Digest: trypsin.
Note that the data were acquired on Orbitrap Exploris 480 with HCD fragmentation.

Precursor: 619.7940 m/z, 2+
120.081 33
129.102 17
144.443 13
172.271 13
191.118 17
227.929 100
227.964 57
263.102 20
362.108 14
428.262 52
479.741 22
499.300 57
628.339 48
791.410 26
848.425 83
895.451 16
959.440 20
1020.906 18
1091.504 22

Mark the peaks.
428.262 -> y4; 499.300 -> y5 +A; 628.339 -> y6 +E; 791.410 -> y7 +Y; 848.425 -> y8 +G; 1091.504 -> y10 +DQ; 263.102 -> b2 +FD; 479.741 -> y9-H2O++; 120.081 -> imm F

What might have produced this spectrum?
FDQGYEAPGVR - 99%

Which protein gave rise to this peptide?
Pre-mRNA-splicing factor SPF27 (Bcas2, Q9D287, Mus musculus), residues 19 to 29; number of other genes with the same peptide: 3.

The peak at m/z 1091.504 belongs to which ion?
The signal at m/z 1091.504 is annotated y10: the last 10 residues (DQGYEAPGVR), charge 1+.

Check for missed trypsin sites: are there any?
None.

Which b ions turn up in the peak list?
b2.